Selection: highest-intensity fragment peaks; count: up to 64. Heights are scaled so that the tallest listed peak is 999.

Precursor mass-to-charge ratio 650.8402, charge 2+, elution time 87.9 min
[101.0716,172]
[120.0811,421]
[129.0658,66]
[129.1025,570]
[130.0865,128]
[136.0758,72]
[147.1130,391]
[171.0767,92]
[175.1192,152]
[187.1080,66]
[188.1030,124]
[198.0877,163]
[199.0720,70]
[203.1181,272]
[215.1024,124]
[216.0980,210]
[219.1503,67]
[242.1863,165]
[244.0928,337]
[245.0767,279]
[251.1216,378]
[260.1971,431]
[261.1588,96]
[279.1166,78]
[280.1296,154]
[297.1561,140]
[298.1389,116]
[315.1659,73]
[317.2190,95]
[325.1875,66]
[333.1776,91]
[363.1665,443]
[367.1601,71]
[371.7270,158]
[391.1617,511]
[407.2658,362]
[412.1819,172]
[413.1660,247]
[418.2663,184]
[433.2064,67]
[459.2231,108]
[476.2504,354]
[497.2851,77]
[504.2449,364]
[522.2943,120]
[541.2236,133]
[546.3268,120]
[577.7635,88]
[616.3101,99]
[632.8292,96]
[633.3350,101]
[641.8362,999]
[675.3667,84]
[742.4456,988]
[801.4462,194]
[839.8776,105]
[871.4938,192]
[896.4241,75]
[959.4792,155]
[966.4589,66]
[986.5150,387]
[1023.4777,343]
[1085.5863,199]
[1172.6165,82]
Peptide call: QSPLDQSLVE[+57.0215]K
Conf.: 0.40
Assigned peaks:
mz,ion
147.1130,y(1)
333.1776,y(2)
1085.5863,y(9)
1172.6165,y(10)
216.0980,b(2)
129.1025,y(1)-H2O
130.0865,y(1)-NH3
315.1659,y(2)-H2O
198.0877,b(2)-H2O
199.0720,b(2)-NH3
101.0716,a(1)
188.1030,a(2)
641.8362,p-H2O++

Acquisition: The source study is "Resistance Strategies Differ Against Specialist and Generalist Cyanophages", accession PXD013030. For digestion, trypsin was used. Mass spectrometer: Q Exactive. Fragmentation method: HCD.